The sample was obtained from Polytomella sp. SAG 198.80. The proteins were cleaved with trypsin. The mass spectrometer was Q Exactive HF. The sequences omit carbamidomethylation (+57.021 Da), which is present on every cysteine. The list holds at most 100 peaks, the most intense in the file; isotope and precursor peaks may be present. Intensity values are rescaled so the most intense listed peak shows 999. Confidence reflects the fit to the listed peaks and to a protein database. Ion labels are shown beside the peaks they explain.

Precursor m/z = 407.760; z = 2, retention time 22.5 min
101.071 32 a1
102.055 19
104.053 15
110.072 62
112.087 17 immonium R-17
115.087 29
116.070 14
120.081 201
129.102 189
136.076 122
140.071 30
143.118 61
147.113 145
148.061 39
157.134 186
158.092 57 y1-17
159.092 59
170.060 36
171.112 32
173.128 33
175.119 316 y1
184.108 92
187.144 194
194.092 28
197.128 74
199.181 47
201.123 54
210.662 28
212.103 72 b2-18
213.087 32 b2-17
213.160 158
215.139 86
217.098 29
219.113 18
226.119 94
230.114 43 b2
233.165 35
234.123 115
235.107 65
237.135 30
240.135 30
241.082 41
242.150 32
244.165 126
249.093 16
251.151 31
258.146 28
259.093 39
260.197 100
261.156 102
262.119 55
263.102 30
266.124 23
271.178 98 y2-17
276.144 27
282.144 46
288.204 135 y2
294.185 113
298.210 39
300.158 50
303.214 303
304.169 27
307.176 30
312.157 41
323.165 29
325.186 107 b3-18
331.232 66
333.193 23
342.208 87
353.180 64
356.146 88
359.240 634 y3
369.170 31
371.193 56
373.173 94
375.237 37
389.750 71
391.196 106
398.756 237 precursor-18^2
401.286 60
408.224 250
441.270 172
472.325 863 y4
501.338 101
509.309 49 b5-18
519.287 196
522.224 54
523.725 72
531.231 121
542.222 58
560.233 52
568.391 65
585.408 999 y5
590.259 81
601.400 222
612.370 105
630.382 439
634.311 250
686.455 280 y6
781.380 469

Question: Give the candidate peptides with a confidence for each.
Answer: QTLLAIR
Conf.: secure

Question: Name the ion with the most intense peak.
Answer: The identity of the m/z 585.408 peak is y5: the last 5 residues (LLAIR), charge 1+.

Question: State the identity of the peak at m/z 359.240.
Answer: At m/z 359.240: y3, corresponding to the last 3 residues (AIR), charge 1+.

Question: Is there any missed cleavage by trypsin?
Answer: There are none.

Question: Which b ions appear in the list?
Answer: b2.